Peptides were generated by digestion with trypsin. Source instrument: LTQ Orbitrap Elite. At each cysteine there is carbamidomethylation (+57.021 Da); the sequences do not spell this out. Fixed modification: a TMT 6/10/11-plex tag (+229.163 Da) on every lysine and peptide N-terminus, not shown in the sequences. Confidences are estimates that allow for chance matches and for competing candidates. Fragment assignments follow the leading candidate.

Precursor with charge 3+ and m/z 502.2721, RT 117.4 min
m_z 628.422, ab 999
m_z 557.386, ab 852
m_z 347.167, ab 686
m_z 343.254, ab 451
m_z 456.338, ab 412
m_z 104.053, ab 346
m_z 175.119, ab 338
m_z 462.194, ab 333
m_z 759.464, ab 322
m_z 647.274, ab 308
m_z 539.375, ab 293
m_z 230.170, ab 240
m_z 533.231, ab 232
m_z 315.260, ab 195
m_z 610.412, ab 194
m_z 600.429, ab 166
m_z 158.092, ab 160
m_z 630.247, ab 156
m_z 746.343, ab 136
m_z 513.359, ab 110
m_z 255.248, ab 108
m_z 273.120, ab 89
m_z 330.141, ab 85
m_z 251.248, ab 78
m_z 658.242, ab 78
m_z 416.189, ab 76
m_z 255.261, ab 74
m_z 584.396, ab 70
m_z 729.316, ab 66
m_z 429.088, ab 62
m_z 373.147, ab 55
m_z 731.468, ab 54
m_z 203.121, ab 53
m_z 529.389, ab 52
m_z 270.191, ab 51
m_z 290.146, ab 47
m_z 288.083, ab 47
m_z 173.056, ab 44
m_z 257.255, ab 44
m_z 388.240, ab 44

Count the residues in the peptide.
Number of residues: 12.

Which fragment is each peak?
{"175.119": "y1+ +R", "290.146": "y2+ +D", "347.167": "y3+ +G", "462.194": "y4+ +N[Deamidated]", "533.231": "y5+ +A", "647.274": "y6+ +N", "746.343": "y7+ +V", "343.254": "b1+ +I", "456.338": "b2+ +I", "557.386": "b3+ +T", "628.422": "b4+ +A", "759.464": "b5+ +M", "158.092": "y1-NH3+", "273.120": "y2-NH3+", "330.141": "y3-NH3+", "630.247": "y6-NH3+", "729.316": "y7-NH3+", "539.375": "b3-H2O+", "610.412": "b4-H2O+", "315.260": "a1+", "529.389": "a3+", "600.429": "a4+", "731.468": "a5+", "173.056": "internal N[Deamidated]G", "288.083": "internal N[Deamidated]GD", "104.053": "imm M", "230.170": "tag ion"}

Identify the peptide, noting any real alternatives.
IITAMVNAN[Deamidated]GDR (99%)

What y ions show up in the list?
y1, y2, y3, y4, y5, y6 and y7.

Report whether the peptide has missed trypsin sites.
Zero.

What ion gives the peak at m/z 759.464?
m/z 759.464 represents b5+, namely the first 5 residues (IITAM), charge 1+.

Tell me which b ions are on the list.
b1, b2, b3, b4 and b5.